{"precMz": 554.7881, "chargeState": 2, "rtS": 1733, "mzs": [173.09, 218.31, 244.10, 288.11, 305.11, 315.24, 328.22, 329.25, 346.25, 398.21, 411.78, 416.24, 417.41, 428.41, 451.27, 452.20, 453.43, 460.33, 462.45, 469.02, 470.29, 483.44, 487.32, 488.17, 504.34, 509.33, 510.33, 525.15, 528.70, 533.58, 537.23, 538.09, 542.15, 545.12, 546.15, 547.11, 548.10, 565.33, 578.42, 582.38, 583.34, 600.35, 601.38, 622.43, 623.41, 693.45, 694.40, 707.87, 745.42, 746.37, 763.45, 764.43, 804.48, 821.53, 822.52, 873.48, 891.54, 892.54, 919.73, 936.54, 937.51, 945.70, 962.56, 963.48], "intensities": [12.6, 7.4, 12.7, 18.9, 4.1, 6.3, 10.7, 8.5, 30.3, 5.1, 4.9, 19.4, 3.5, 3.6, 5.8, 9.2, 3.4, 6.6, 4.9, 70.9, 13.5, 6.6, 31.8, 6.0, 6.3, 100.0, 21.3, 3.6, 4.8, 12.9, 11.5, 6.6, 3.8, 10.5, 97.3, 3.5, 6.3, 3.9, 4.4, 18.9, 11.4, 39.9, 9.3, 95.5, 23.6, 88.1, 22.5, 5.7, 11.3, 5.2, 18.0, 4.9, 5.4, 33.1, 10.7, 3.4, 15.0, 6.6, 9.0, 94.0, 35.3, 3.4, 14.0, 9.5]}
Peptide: TADQALYQAK (prob. 0.99)
Modified residues: none
Chemical formula: C48H77N13O17
Share of listed intensity explained: 85%
Backbone bonds with an ion: 9 of 9
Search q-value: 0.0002
Observed mass: 1107.562 Da
Stretches of unproven order: none
Assigned peaks:
m/z 218.31: y2
m/z 346.25: y3
m/z 509.33: y4
m/z 622.43: y5
m/z 693.45: y6
m/z 821.53: y7
m/z 936.54: y8
m/z 469.02: y8^2
m/z 504.34: y9^2
m/z 173.09: b2
m/z 288.11: b3
m/z 416.24: b4
m/z 487.32: b5
m/z 600.35: b6
m/z 763.45: b7
m/z 891.54: b8
m/z 962.56: b9
m/z 328.22: y3-18
m/z 804.48: y7-17
m/z 398.21: b4-18
m/z 470.29: b5-17
m/z 582.38: b6-18
m/z 745.42: b7-18
m/z 873.48: b8-18
m/z 546.15: p-18^2
m/z 417.41: b4 iso1
m/z 488.17: b5 iso1
m/z 510.33: y4 iso1
m/z 601.38: b6 iso1
m/z 623.41: y5 iso1
m/z 694.40: y6 iso1
m/z 764.43: b7 iso1
m/z 822.52: y7 iso1
m/z 892.54: b8 iso1
m/z 937.51: y8 iso1
m/z 963.48: b9 iso1

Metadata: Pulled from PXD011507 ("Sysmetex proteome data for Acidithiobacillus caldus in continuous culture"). The sample comes from Acidithiobacillus caldus. Recorded for this sample: strain: DSM 8584; genome: GCF_000175575.2; setting: axenic continuous culture, 38 °C; medium: Mackintosh basal salt medium with 5 mM potassium tetrathionate, pH 2.0. Proteins were proteolysed with trypsin. Instrument: LTQ Orbitrap Elite; fragmentation: CID. Fragment masses are of low resolution, good to about 0.5 m/z.